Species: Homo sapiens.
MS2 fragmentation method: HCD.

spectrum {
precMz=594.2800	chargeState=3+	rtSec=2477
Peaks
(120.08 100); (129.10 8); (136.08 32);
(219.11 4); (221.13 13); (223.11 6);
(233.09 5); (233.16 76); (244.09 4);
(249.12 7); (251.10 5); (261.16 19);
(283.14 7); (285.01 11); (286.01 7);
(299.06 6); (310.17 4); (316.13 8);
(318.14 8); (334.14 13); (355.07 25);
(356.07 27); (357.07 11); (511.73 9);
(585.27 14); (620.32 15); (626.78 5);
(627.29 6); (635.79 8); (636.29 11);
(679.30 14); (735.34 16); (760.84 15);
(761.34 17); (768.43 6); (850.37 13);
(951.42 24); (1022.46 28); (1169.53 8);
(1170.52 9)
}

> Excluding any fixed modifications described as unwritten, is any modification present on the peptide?
No, none.

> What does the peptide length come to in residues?
Length: 15 residues.

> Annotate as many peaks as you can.
120.08 is imm(F), 136.08 is imm(Y), 219.11 is int FA, 221.13 is int TF-CO, 223.11 is int YS-CO, 233.09 is int YS-H2O, 233.16 is a2, 249.12 is int TF, 251.10 is int YS, 261.16 is b2, 511.73 is y9(2+), 585.27 is y10(2+), 620.32 is y5, 626.78 is y11-H2O(2+), 627.29 is y11-H2O(2+)+i, 635.79 is y11(2+), 636.29 is y11(2+)+i, 679.30 is y12(2+), 735.34 is y6, 760.84 is y13(2+), 761.34 is y13(2+)+i, 850.37 is y7, 951.42 is y8, 1022.46 is y9, 1169.53 is y10

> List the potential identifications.
LFYSTFATDDRKEGM
Certainty: secure, 99%
Other candidates: none found

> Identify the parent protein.
Enoyl-CoA hydratase, mitochondrial (ECHS1, P30084), residues 262 to 276.